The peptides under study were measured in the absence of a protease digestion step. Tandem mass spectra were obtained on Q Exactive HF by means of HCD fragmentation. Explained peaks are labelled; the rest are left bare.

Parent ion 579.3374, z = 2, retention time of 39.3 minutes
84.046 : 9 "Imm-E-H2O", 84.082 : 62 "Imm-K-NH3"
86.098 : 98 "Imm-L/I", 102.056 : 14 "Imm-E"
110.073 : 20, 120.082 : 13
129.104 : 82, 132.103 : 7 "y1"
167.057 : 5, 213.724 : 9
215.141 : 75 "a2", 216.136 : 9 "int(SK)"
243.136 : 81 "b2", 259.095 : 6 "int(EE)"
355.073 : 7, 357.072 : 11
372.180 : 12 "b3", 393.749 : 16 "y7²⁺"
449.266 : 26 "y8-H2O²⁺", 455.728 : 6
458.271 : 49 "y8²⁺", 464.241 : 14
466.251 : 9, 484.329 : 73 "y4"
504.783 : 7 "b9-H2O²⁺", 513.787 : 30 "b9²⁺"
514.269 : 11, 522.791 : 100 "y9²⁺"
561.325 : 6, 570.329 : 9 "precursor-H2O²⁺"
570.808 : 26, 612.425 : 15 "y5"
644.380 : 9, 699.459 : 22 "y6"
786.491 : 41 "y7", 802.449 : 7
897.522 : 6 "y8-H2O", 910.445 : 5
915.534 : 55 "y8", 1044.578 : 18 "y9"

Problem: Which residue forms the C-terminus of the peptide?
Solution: L/I, leucine or isoleucine.

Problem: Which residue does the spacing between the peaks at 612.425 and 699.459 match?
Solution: The difference is 87.034, which corresponds to serine (S), residue mass 87.032.

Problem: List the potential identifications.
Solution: IEESSKPVRL (high)

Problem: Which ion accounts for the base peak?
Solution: The peak at m/z 522.791 is assigned to y9²⁺, which represents the last 9 residues (EESSKPVRL), charge 2+.

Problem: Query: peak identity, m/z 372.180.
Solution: m/z: 372.180 | Ion: b3 | Description: the first 3 residues (IEE), charge 1+

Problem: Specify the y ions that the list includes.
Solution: y1, y4, y5, y6, y7, y8 and y9.

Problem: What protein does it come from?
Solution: General transcription factor IIF subunit 2 (GTF2F2, P13984), residues 132 to 141.